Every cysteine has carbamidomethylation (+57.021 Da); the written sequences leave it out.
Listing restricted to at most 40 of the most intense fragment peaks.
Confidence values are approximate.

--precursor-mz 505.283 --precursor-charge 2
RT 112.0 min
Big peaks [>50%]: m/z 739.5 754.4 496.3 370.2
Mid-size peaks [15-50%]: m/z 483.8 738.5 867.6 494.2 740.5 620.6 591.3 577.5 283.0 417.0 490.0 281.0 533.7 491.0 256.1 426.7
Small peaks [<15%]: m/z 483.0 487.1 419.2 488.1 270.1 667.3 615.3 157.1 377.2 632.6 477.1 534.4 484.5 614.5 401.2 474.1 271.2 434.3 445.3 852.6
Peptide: [+43.0058]-VIYTLTEK
Certainty: medium, 70%
Measured neutral mass: 1008.551 Da
Fragment ions: 256.1 b(2); 377.2 y(3); 401.2 b(3)-H2O; 419.2 b(3); 434.3 y(7)^2; 496.3 parent-H2O^2; 591.3 y(5); 615.3 b(5)-H2O; 754.4 y(6); 867.6 y(7)

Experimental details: The sample comes from Bacillus subtilis subsp. subtilis str. 168. Experimental condition: strain: 168 trp+; material: cells; extract: Lys-C digest; method: LTQ Orbitrap Elite, CID. For these spectra the fragmentation method was CID. Fragment masses are of low resolution, good to about 0.5 m/z.